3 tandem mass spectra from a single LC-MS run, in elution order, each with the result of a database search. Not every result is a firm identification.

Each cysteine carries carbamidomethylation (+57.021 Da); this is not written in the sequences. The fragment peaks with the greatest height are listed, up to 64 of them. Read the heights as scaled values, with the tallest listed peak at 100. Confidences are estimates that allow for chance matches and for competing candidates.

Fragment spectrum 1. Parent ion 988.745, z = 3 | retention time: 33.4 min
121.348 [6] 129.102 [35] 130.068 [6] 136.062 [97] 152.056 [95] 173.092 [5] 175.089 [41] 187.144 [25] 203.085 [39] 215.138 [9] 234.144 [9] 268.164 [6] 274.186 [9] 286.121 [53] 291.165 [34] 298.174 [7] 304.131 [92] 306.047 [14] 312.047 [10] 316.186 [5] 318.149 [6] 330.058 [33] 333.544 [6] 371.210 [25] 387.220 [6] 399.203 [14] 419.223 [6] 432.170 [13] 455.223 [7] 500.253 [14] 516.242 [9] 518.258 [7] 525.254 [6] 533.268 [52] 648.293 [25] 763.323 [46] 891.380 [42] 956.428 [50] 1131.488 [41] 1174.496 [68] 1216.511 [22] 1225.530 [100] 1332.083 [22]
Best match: MATLTSGGEKPNKDLES[Phospho]CSDDDNQGSK - 75%; MATLTSGGEKPNKDLESCS[Phospho]DDDNQGSK - 15%
Localization is not certain.
Explained peaks, taking the likeliest candidate:
  304.131 b3
  286.121 b3-H2O
  533.268 y5
  763.323 y7
  175.089 a2
  1131.488 y21-H3PO4++
  203.085 b2
  129.102 y1-H2O
  291.165 y3
  187.144 int(TL-CO)
  648.293 y6
  500.253 b5-H2O
  399.203 b4-H2O
  215.138 int(TL)
  516.242 y5-NH3
  234.144 y2
  298.174 int(TLT-H2O)
  455.223 int(PNKD)
  518.258 b5
  419.223 y4
  387.220 int(ATLT)
  316.186 int(TLT)
  173.092 int(AT)

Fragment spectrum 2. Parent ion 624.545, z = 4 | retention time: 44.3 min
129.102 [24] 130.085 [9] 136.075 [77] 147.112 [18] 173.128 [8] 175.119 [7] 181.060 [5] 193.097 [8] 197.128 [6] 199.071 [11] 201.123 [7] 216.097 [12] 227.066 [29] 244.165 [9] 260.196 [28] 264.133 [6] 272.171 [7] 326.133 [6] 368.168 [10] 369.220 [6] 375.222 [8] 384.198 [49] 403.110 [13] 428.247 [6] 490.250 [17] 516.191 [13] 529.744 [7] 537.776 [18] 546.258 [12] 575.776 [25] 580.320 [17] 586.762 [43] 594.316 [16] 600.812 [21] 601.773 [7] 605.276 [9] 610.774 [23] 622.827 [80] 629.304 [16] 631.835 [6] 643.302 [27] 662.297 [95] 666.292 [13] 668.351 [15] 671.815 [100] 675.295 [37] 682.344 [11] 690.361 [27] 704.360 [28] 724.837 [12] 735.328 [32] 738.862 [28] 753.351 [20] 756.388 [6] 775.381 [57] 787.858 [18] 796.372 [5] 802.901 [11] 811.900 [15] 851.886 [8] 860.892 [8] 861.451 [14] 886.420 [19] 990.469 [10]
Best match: RGTS[Phospho]PRPPEGGLGYSQLGDDDLK - 80%; RGT[Phospho]SPRPPEGGLGYSQLGDDDLK - 15%
Localization is not certain.
Explained peaks, taking the likeliest candidate:
  671.815 b13++
  662.297 y6
  622.827 b13-H3PO4++
  136.075 immonium Y
  775.381 y7
  384.198 b4-H3PO4
  586.762 b11++
  735.328 b6
  704.360 b14-H3PO4++
  260.196 y2
  643.302 b12++
  129.102 y1-H2O
  753.351 b14++
  886.420 y8-NH3
  537.776 b11-H3PO4++
  147.112 y1
  787.858 b15-H2O++
  490.250 y4
  594.316 b12-H3PO4++
  811.900 b16-H3PO4++
  403.110 int(GDDD)
  216.097 int(SQ)
  368.168 b6++
  990.469 y9
  605.276 y5
  130.085 y1-NH3
  860.892 b16++
  375.222 y3
  851.886 b16-H2O++
  529.744 b9++

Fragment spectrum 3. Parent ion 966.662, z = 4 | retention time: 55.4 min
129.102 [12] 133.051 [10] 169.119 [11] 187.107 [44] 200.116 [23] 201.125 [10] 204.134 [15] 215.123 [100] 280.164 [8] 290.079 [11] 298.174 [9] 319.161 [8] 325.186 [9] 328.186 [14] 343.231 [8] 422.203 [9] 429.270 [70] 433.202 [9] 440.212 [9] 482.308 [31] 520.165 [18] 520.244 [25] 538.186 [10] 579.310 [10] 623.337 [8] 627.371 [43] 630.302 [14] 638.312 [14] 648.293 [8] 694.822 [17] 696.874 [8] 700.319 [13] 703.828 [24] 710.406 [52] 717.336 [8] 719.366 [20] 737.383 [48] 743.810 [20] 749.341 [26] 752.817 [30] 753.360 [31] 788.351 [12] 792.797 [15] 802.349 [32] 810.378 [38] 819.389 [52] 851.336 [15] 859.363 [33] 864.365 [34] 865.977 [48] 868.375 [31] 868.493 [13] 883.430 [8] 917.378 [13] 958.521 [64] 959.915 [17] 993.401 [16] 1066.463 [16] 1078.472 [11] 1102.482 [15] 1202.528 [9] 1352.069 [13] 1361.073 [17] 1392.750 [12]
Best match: DVISNTSDVIGTCEAADVAQKVDEDS[Phospho]AEDTQSNDGK - 90%
Explained peaks:
  187.107 a2
  864.365 y8
  749.341 y7
  959.915 y18-H3PO4++
  993.401 y9
  204.134 y2
  1102.482 y21-H3PO4++
  630.302 b6
  328.186 b3
  700.319 b7-NH3
  129.102 y1-H2O
  433.202 y4
  1202.528 y23-H3PO4++
  717.336 b7
  319.161 y3
  648.293 y6

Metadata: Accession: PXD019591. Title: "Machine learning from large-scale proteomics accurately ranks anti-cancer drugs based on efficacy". The sample comes from Homo sapiens. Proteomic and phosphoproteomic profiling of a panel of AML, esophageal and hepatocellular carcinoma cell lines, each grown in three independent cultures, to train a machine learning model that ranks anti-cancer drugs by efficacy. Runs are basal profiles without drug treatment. Recorded for this sample: material: cancer cell line. Proteolytic enzyme: trypsin. Source instrument: Q Exactive Plus.